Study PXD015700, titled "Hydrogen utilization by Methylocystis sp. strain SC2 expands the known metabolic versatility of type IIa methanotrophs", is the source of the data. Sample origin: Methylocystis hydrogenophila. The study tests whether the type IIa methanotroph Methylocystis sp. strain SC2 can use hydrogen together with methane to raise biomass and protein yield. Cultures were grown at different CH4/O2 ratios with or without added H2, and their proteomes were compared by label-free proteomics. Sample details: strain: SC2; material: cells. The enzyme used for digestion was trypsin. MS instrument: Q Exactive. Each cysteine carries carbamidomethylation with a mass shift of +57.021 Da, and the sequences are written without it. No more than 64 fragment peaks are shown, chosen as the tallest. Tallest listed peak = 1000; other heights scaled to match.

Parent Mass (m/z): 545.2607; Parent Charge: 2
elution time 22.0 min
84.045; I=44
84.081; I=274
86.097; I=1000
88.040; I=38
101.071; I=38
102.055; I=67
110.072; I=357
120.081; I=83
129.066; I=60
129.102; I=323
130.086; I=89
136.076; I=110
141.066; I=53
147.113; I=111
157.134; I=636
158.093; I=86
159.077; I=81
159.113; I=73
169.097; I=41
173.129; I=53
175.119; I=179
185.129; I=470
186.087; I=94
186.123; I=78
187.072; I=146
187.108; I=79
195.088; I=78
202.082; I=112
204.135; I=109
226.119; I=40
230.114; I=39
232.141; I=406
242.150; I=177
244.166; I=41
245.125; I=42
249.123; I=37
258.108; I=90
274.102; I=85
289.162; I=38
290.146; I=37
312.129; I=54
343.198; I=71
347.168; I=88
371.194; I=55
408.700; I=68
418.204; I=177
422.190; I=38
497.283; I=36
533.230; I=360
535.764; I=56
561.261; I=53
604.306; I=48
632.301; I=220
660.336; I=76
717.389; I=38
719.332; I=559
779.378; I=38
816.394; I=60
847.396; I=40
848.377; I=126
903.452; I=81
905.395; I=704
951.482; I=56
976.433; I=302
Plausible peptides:
- LAGESVDADGR [99%]
Molecular formula: C43H72N14O19
Monoisotopic mass: 1088.5098 Da
Precursor mass error: -2.7 ppm
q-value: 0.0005
Measured neutral mass: 1088.507 Da
What each peak is: imm E-18 84.045, imm L/I 86.097, imm D 88.040, internal AG-28 101.071, imm E 102.055, internal AG 129.066, a2 157.134, y1-17 158.093, internal GE-28 159.077, internal SV-28 159.113, internal SV-18 169.097, y1 175.119, b2 185.129, internal GE 187.072, internal SV 187.108, y2 232.141, b3 242.150, internal AGE 258.108, internal GES 274.102, a4 343.198, y3 347.168, b4 371.194, y4 418.204, y5 533.230, y6 632.301, y7 719.332, y8 848.377, y9 905.395, y10 976.433